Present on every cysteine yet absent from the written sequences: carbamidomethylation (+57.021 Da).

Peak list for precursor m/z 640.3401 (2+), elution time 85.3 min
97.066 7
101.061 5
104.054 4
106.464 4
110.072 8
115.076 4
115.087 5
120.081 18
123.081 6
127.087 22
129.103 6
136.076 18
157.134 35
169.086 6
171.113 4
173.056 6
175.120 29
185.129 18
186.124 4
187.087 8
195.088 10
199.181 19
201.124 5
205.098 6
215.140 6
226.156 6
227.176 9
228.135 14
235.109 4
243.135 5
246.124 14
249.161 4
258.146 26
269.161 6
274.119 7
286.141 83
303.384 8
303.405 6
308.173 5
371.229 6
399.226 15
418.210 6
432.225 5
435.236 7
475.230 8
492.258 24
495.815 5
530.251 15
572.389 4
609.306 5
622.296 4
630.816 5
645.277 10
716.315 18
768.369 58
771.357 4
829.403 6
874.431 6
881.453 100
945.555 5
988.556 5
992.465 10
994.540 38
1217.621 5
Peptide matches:
1. DGLIIEFGPYR: 0.99
Elemental formula: C60H90N14O17
Intensity explained: 60%
Measured neutral mass: 1278.666 Da
Residues the ladder does not order: D1-G2, E6-F7, P9-Y10
Labelled peaks: y1 +R = 175.120, y3 +PY = 435.236, y4 +G = 492.258, y6 +EF = 768.369, y7 +I = 881.453, y8 +I = 994.540, b2 +DG = 173.056, b3 +L = 286.141, b4 +I = 399.226, y3-NH3 = 418.210, y4-NH3 = 475.230, y5-NH3 = 622.296, y7-H2O²⁺ = 432.225, a3 = 258.146, a4 = 371.229, GL internal = 171.113, LI-CO internal = 199.181, FG internal = 205.098, IE-CO internal = 215.140, LI internal = 227.176, IE internal = 243.135, imm F = 120.081, imm Y = 136.076

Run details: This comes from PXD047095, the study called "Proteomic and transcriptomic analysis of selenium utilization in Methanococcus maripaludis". Taxonomy: Methanococcus maripaludis. The protease used was trypsin. Recorded with HCD fragmentation (instrument: Q Exactive).